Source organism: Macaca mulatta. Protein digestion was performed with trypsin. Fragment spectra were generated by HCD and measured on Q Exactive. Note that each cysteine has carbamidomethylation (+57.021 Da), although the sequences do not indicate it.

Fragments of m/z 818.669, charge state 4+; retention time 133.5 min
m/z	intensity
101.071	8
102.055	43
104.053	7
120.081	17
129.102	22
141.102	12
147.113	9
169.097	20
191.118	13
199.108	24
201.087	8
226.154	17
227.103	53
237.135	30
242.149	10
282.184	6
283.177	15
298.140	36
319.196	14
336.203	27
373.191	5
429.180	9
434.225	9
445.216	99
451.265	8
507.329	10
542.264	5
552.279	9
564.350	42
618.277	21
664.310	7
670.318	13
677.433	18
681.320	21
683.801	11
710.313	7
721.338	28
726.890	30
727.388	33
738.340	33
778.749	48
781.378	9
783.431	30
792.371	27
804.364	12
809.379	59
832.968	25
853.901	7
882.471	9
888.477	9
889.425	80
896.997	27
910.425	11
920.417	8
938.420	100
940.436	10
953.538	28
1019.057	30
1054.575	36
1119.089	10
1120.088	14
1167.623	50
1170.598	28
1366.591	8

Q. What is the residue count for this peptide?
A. Residues: 32.

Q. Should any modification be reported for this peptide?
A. Nope.

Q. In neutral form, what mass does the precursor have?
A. Taking the proton mass 1.00728 off the m/z and then multiplying by 4 gives 3270.647 Da.

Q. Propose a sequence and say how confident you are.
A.
  VHVSEEGAEPEAMLQVLGPKPALPAGTEDTAK (99%)

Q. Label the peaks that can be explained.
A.
938.420	b9
445.216	y9(2+)
889.425	y9
809.379	b8
227.103	int EP
1167.623	y23(2+)
778.749	y23(3+)
102.055	immonium E
298.140	int AEP
1054.575	y21(2+)
727.388	y15(2+) iso1
738.340	b7
1019.057	y20(2+)
726.890	y15(2+)
783.431	y16(2+)
237.135	b2
953.538	y19(2+)
721.338	y7
1170.598	y12
336.203	b3
792.371	y8
896.997	y18(2+)
832.968	y17(2+)
199.108	int EP-CO
129.102	y1-H2O
681.320	b6
618.277	b12(2+)
169.097	int PA
226.154	int PK
283.177	int GPK
319.196	y3
670.318	int PEAMLQ
804.364	b15(2+)
141.102	int PA-CO
910.425	a9
683.801	b13(2+)
507.329	int PKPAL
1119.089	y22(2+)
242.149	int LQ
434.225	y4
552.279	b5
429.180	int PEAM
888.477	y18-NH3(2+)
147.113	y1
920.417	b9-H2O
1366.591	b13
101.071	immonium Q
201.087	int AE
104.053	immonium M
664.310	y6
853.901	b16(2+)
373.191	int MLQ
542.264	int PEAML

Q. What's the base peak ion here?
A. Ion: b9. m/z: 938.420. Corresponds to the first 9 residues (VHVSEEGAE), charge 1+.